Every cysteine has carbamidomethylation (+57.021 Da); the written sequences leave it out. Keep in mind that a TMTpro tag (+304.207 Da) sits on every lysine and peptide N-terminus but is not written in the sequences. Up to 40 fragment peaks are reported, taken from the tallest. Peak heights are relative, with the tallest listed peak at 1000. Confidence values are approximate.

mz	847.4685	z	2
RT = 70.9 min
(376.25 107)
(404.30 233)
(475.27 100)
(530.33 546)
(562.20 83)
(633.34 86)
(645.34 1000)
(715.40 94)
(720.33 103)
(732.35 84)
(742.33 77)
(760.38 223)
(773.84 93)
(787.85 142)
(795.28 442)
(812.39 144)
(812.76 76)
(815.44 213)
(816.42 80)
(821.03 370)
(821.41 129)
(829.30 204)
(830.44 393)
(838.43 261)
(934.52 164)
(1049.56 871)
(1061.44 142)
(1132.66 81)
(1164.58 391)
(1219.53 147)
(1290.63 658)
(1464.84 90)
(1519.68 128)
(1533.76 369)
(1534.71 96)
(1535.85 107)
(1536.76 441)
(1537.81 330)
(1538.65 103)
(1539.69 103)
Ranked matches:
  VASASLTDDELLR (very strong, 99%)
Modified residues: only the fixed ones; Elemental formula: C66[13C]7H125N17[15N]2O26; Calculated mass: 1692.9219 Da; Precursor error: +0.3 ppm; Explained intensity: 60%; Backbone bonds with an ion: 9 of 12; Precursor neutral mass: 1692.922 Da
Explained peaks: y4 at 530.33, y5 at 645.34, y6 at 760.38, y9 at 1061.44, y10 at 1132.66, y11 at 1219.53, y12 at 1290.63, b1 at 404.30, b2 at 475.27, b3 at 562.20, b4 at 633.34, b5 at 720.33, b7 at 934.52, b8 at 1049.56, b9 at 1164.58, b12 at 1519.68, y6-H2O at 742.33, b6-H2O at 815.44, a1 at 376.25, p-H2O^2 at 838.43, b6-H2O M+1 at 816.42

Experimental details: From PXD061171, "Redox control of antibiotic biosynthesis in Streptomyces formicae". The sample was prepared from Streptomyces formicae. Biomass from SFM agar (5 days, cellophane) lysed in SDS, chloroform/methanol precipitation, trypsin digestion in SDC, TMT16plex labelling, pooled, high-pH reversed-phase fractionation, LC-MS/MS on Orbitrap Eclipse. Experimental condition: material: whole-cell biomass; medium: SFM agar; time: 5 days growth. The proteins had been digested by trypsin. Precursors were fragmented using CID; instrument: Orbitrap Eclipse. Fragment tolerance: 0.5 m/z.